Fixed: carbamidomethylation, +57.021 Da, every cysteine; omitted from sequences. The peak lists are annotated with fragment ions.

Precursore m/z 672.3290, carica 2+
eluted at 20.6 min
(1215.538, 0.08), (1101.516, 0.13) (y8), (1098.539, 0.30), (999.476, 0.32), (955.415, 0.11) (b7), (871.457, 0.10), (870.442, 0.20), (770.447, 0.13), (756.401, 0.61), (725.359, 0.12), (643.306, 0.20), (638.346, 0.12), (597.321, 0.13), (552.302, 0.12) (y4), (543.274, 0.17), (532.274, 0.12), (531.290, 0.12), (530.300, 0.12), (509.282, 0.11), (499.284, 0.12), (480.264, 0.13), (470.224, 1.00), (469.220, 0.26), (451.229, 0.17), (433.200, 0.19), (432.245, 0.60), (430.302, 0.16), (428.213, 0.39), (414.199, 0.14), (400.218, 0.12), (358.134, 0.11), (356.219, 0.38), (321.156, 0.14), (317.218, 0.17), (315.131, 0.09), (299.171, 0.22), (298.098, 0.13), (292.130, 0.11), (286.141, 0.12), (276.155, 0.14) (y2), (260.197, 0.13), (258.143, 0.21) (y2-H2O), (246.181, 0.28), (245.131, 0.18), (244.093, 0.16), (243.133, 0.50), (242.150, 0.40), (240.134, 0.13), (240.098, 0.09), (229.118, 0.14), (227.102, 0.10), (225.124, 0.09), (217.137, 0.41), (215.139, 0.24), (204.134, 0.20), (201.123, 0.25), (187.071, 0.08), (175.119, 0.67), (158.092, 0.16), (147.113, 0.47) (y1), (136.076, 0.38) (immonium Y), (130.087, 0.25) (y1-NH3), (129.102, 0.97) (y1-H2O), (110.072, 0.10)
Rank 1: KNEEYQYIEK (prob. 90%)
Monoisotopic mass: 1342.6405 Da
Bonds covered: 5 of 9
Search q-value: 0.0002
Observed mass: 1342.643 Da
Stretches of unproven order: K1-N2, E3-Q6

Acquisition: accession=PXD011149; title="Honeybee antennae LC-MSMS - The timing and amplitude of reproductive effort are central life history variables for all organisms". The sample comes from Apis mellifera. Protease for the digest: trypsin. MS used: Q Exactive.